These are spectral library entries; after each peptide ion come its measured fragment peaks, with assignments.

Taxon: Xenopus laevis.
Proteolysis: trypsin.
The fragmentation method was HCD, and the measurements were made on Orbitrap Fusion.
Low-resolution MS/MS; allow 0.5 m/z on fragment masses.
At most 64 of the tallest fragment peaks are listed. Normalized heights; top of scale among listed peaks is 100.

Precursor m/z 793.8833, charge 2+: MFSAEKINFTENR
• 129.12 — 100
• 130.09 — 19
• 136.12 — 22
• 147.11 — 21
• 159.01 — 66
• 175.11 — 22 "y(1)"
• 240.26 — 23
• 251.20 — 69 "a(2)"
• 252.14 — 19
• 279.11 — 20 "b(2)"
• 288.17 — 21
• 289.14 — 30 "y(2)"
• 313.20 — 13
• 329.19 — 15
• 333.24 — 15
• 348.16 — 23 "b(3)-H2O"
• 366.13 — 20 "b(3)"
• 367.13 — 11
• 407.23 — 12
• 419.10 — 13 "b(4)-H2O"
• 423.10 — 15
• 425.02 — 12
• 428.35 — 11
• 435.17 — 10
• 511.25 — 15 "y(8)++"
• 519.27 — 19 "y(4)"
• 539.26 — 11
• 551.18 — 12
• 553.27 — 21
• 568.25 — 16
• 604.64 — 14
• 629.72 — 12
• 651.40 — 12
• 655.00 — 46 "y(11)++"
• 666.29 — 18 "y(5)"
• 667.31 — 15
• 780.36 — 57 "y(6)"
• 781.30 — 40
• 785.50 — 43
• 800.26 — 11
• 807.36 — 13 "b(7)"
• 893.38 — 62 "y(7)"
• 894.35 — 38 "y(7) isotope"
• 895.40 — 12
• 921.47 — 11 "b(8)"
• 928.38 — 14
• 967.37 — 12
• 995.41 — 12
• 1017.39 — 33
• 1018.51 — 21
• 1021.50 — 38 "y(8)"
• 1022.50 — 21 "y(8) isotope"
• 1131.43 — 15
• 1150.63 — 24 "y(9)"
• 1151.53 — 23
• 1158.47 — 22
• 1159.53 — 18
• 1172.35 — 20
• 1221.49 — 12 "y(10)"
• 1222.72 — 13
• 1308.66 — 36 "y(11)"
• 1309.59 — 23 "y(11) isotope"
• 1387.51 — 13
• 1402.46 — 11
Confidence in the match: 99%

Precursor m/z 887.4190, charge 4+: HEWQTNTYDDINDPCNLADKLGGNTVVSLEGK
• 129.14 — 23 "y(1)-H2O"
• 136.06 — 48 "Imm-Y"
• 147.02 — 12 "y(1)"
• 199.19 — 12
• 201.10 — 19
• 203.14 — 17
• 204.23 — 16
• 226.15 — 13
• 333.08 — 19 "y(3)"
• 360.13 — 12
• 428.09 — 11
• 431.44 — 18
• 440.28 — 25
• 449.19 — 29 "b(7)++"
• 453.25 — 13 "b(3)"
• 479.22 — 12
• 533.23 — 27 "y(5)"
• 571.30 — 12
• 579.66 — 21
• 581.17 — 19 "b(4)"
• 597.28 — 12
• 616.43 — 18
• 632.16 — 26
• 633.29 — 66
• 639.66 — 17
• 652.16 — 17
• 697.71 — 26
• 714.48 — 18
• 731.43 — 24 "y(7)"
• 761.53 — 18
• 769.06 — 18
• 793.70 — 23
• 796.37 — 23 "b(6)"
• 815.23 — 32
• 878.89 — 28
• 880.20 — 34
• 897.34 — 35 "b(7)"
• 919.96 — 20
• 922.27 — 16
• 949.83 — 34
• 957.73 — 47 "y(19)++"
• 958.56 — 100
• 959.42 — 50
• 1015.66 — 22 "y(20)++"
• 1060.50 — 35 "y(11)"
• 1061.46 — 30 "y(11) isotope"
• 1064.68 — 28
• 1072.74 — 60 "y(21)++"
• 1073.45 — 27
• 1119.15 — 15
• 1139.26 — 14
• 1159.09 — 22
• 1168.96 — 17
• 1174.67 — 14
• 1193.35 — 17
• 1201.25 — 16
• 1204.98 — 17
• 1215.26 — 24
• 1244.17 — 19 "y(24)++ or b(21)++"
• 1290.43 — 38 "b(10)"
• 1291.47 — 36 "b(10) isotope"
• 1326.44 — 12
• 1329.81 — 13
• 1401.00 — 12
Confidence in the match: 99%

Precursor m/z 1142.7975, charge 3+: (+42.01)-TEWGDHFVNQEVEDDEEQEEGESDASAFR
• 128.97 — 27
• 136.06 — 29
• 159.10 — 17 "Imm-W"
• 175.13 — 19 "y(1)"
• 241.13 — 18
• 244.08 — 15
• 245.04 — 19 "a(2)"
• 258.11 — 31
• 322.12 — 33 "y(2)"
• 327.12 — 15
• 360.18 — 16
• 387.20 — 20
• 393.21 — 33 "y(3)"
• 459.11 — 21 "b(3)"
• 471.14 — 31
• 480.26 — 43 "y(4)"
• 551.25 — 51 "y(5)"
• 573.42 — 21
• 588.25 — 16
• 600.08 — 15
• 666.36 — 16 "y(6)"
• 693.41 — 24 "b(11)++"
• 753.31 — 86 "y(7)"
• 754.31 — 15 "y(7) isotope"
• 768.23 — 33 "b(6)"
• 846.30 — 15
• 847.05 — 18
• 847.86 — 24
• 882.44 — 23 "y(8)"
• 883.43 — 18
• 887.35 — 17 "a(7)"
• 915.27 — 36 "b(7)"
• 916.34 — 28
• 939.35 — 100 "y(9)"
• 940.41 — 42 "y(9) isotope"
• 981.36 — 18
• 999.62 — 16
• 1003.77 — 19
• 1014.29 — 53 "b(8)"
• 1015.22 — 47
• 1050.43 — 15 "y(10)-H2O"
• 1068.38 — 69 "y(10)"
• 1069.39 — 37 "y(10) isotope"
• 1128.49 — 27 "b(9)"
• 1136.90 — 25 "precursor-H2O+++"
• 1197.41 — 64 "y(11)"
• 1198.51 — 28 "y(11) isotope"
• 1208.68 — 15
• 1220.69 — 18
• 1239.77 — 15
• 1256.51 — 28 "b(10)"
• 1257.58 — 17 "b(10) isotope"
• 1308.64 — 24
• 1325.40 — 35 "y(12)"
• 1326.37 — 25 "y(12) isotope"
• 1338.80 — 18
• 1385.57 — 53 "b(11)"
• 1386.55 — 36 "b(11) isotope"
• 1405.46 — 26
• 1455.68 — 19
• 1471.75 — 24
• 1484.67 — 46 "y(26)++ or b(12)"
• 1485.68 — 23
• 1613.63 — 17 "b(13)"
Confidence in the match: 99%